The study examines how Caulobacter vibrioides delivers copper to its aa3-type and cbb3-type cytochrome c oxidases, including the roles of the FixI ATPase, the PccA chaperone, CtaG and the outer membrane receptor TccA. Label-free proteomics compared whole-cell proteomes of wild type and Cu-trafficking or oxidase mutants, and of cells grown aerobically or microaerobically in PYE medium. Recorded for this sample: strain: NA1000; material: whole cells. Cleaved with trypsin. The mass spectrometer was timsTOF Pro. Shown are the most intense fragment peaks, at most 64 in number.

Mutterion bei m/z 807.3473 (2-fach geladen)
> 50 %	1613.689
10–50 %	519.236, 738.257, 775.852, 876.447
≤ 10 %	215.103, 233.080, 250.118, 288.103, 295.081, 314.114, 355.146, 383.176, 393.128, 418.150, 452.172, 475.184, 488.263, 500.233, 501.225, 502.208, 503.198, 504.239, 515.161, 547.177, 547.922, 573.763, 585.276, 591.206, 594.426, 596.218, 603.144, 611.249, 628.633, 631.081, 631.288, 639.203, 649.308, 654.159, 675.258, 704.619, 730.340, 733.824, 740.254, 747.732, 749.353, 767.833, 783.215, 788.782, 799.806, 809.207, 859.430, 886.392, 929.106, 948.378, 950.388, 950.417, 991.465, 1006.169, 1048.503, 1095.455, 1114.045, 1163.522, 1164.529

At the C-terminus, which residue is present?
Lysine (K)

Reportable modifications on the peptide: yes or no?
Yes, it is modified: oxidation on M1 and oxidation on M2.

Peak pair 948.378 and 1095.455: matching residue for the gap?
The peaks are 147.077 apart, matching phenylalanine (F) with residue mass 147.068.

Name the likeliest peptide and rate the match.
M[+15.9949]M[+15.9949]GVDGDPLFENEK
Chance of being right: 99%

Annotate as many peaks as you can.
b3-CH4SO+: 288.10
b2+: 295.08
y4-H2O+: 501.23
y4-NH3+: 502.21
y4+: 519.24
PLFENE internal: 730.34
y13++: 733.82
b7+: 738.26
y7-NH3+: 859.43
y7+: 876.45
b9+: 948.38
y8+: 991.47
y9+: 1048.50
b10+: 1095.46
y10+: 1163.52
prec+: 1613.69

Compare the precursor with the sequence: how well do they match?
Taking 807.3447 as the calculated m/z, the error equals +3.2 ppm.

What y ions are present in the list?
y4, y7, y8, y9, y10 and y13.

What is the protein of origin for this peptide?
Iron-sulfur cluster carrier protein (CCNA_02180, A0A0H3CBE0), residues 163 to 176.

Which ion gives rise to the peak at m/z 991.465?
Peak m/z 991.465 -> y8+: the last 8 residues (DPLFENEK), charge 1+.